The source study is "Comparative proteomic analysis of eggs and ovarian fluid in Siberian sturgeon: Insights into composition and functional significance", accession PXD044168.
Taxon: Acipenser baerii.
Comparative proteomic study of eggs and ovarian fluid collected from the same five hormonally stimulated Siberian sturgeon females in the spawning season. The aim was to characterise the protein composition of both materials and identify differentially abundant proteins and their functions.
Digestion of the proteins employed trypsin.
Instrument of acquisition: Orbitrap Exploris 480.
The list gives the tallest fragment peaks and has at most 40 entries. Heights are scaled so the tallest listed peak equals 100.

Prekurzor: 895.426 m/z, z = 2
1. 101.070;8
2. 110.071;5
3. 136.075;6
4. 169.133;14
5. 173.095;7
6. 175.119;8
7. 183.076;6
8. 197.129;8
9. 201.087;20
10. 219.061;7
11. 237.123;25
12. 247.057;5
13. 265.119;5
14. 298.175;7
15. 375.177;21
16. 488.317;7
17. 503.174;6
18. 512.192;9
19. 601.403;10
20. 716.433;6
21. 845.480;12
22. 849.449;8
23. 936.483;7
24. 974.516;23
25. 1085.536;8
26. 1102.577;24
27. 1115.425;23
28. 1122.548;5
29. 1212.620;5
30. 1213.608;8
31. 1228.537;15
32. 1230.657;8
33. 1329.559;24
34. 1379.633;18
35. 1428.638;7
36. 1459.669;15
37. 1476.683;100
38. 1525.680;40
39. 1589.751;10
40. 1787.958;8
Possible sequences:
#1 EALPC(+45.99)QQEEDLLSLR | near certain, 99%
Bond coverage: 10 of 14 | Observed mass: 1788.837 Da | Cleavage: one end was not made by the enzyme
Fragment annotation: 101.070: Q immonium | 173.095: a2+ | 175.119: y1+ | 183.076: b2-H2O+ | 201.087: b2+ | 219.061: int PC(+45.99)-CO | 247.057: int PC(+45.99) | 488.317: y4+ | 503.174: int PC(+45.99)QQ | 601.403: y5+ | 716.433: y6+ | 845.480: y7+ | 974.516: y8+ | 1085.536: y9-NH3+ | 1102.577: y9+ | 1212.620: y10-H2O+ | 1213.608: y10-NH3+ | 1379.633: y11+ | 1459.669: y12-NH3+ | 1476.683: y12+ | 1589.751: y13+